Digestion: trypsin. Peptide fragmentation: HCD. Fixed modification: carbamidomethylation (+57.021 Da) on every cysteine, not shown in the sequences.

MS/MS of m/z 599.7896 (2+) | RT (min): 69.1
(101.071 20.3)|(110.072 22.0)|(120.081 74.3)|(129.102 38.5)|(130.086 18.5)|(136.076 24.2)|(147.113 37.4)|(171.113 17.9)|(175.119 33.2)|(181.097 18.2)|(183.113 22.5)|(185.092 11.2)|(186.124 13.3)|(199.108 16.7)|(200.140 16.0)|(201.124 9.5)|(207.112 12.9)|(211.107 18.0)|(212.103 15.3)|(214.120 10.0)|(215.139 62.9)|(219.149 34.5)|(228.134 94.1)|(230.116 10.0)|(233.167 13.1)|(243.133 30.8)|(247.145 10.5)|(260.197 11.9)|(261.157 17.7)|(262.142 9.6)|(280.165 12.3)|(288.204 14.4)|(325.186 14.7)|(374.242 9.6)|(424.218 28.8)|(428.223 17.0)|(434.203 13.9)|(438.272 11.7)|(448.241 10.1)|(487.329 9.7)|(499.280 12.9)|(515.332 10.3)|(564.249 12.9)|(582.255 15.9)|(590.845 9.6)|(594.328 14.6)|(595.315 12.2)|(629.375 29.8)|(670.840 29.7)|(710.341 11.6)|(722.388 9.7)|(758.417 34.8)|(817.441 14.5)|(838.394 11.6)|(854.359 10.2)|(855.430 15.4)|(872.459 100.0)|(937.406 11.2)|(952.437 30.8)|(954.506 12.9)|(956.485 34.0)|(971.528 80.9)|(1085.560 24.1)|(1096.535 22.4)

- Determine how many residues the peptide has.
  10 residues long.

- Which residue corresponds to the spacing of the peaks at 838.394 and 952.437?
  Delta = 114.043; match: asparagine (N) (residue mass 114.043).

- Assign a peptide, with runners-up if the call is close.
  VFNQDFSVDK, almost certain, 99%

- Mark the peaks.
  [(147.113, "y1"), (262.142, "y2"), (448.241, "y4"), (595.315, "y5"), (710.341, "y6"), (838.394, "y7"), (952.437, "y8"), (247.145, "b2"), (129.102, "y1-18"), (130.086, "y1-17"), (219.149, "a2"), (101.071, "Imm-Q"), (120.081, "Imm-F")]
Likely interfering peptide: QTLLPTTSHSQDINLK (3+), giving b2 230.116, y2 260.197, y3 374.242, y4 487.329, y7 817.441, y8 954.506